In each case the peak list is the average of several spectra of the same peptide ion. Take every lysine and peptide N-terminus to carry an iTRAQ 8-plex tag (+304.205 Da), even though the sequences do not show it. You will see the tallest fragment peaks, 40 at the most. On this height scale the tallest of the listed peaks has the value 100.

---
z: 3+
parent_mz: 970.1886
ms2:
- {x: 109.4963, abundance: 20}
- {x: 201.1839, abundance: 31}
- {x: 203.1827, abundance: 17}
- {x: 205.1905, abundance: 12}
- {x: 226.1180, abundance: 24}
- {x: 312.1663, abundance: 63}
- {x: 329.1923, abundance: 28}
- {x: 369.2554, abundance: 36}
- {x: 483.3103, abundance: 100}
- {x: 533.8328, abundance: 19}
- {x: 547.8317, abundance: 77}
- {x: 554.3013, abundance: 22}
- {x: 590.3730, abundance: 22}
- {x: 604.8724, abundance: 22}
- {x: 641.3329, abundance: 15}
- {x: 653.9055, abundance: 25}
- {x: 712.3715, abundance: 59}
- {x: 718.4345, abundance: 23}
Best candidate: KIDELVEEAVEFADASPQPGR 90%
Modifications: only the fixed ones
Chemical formula: C114[13C]14H206N32[15N]2O42
Matched intensity: 77%
Cleavages seen: 9 of 20
Source protein: Pyruvate dehydrogenase E1 component subunit alpha-3, chloroplastic (PDH-E1 ALPHA, O24457)
Organism: Arabidopsis thaliana
Residues whose order the peaks leave open: I2-D3, L5-V6, E8-D14, P17-Q18, P19-R21
Assigned peaks: int. PQ (226.1180), y3-NH3 (312.1663), y3 (329.1923), b1 2+ (369.2554), b3 2+ (483.3103), b4 2+ (547.8317), y5 (554.3013), y6 (641.3329), b6 2+ (653.9055), y7 (712.3715), b7 2+ (718.4345)

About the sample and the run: Sample: Arabidopsis thaliana. For these spectra the fragmentation method was HCD.